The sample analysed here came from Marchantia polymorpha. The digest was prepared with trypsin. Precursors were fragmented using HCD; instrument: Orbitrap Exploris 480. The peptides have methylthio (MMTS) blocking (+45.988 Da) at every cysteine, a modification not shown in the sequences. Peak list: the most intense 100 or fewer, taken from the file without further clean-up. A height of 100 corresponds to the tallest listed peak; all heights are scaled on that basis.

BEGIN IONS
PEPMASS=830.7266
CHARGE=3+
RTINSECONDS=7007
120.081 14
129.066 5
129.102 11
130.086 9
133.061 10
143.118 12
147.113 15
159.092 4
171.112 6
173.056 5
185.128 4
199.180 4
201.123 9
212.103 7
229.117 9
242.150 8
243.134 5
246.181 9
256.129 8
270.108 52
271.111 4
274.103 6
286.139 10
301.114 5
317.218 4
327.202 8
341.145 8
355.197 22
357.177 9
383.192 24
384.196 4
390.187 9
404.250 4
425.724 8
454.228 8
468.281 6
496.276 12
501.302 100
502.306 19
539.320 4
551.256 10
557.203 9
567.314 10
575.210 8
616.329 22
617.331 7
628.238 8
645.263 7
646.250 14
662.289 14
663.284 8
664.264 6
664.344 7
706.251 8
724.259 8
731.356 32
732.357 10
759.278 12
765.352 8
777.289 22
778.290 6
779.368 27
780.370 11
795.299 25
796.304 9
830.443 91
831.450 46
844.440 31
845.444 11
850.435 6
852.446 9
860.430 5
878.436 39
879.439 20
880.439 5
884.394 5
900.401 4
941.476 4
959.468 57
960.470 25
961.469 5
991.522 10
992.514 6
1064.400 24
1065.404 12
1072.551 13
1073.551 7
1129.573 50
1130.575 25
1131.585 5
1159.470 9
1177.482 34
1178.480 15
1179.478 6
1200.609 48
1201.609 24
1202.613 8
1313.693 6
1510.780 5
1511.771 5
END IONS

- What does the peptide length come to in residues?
  A total of 25 residues.

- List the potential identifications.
  MSEGSTMAPGDLIAGLDLDDPSAVK
Confidence: 99%

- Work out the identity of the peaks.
  * 129.066 = AG internal
* 129.102 = y1-18
* 130.086 = y1-17
* 143.118 = GL-28 internal
* 147.113 = y1
* 171.112 = GL internal
* 173.056 = GD internal
* 185.128 = IA internal
* 201.123 = DL-28 internal
* 229.117 = DL internal
* 242.150 = y5-18^2
* 246.181 = y2
* 256.129 = PSA internal
* 270.108 = PGD internal
* 271.111 = PGD internal iso1
* 274.103 = SEG internal
* 286.139 = GDL internal
* 317.218 = y3
* 341.145 = APGD internal
* 355.197 = PSAV internal
* 357.177 = y7-18^2
* 383.192 = PGDL internal
* 384.196 = PGDL internal iso1
* 404.250 = y4
* 496.276 = PGDLI internal
* 501.302 = y5
* 502.306 = y5 iso1
* 567.314 = PGDLIA internal
* 575.210 = b6-18
* 616.329 = y6
* 617.331 = y6 iso1
* 706.251 = b7-18
* 724.259 = b7
* 731.356 = y7
* 732.357 = y7 iso1
* 777.289 = b8-18
* 778.290 = b8-18 iso1
* 795.299 = b8
* 796.304 = b8 iso1
* 844.440 = y8
* 845.444 = y8 iso1
* 959.468 = y9
* 960.470 = y9 iso1
* 961.469 = y9 iso2
* 1064.400 = b11
* 1065.404 = b11 iso1
* 1072.551 = y10
* 1073.551 = y10 iso1
* 1129.573 = y11
* 1130.575 = y11 iso1
* 1131.585 = y11 iso2
* 1159.470 = b12-18
* 1177.482 = b12
* 1178.480 = b12 iso1
* 1179.478 = b12 iso2
* 1200.609 = y12
* 1201.609 = y12 iso1
* 1202.613 = y12 iso2
* 1313.693 = y13

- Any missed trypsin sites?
  None present.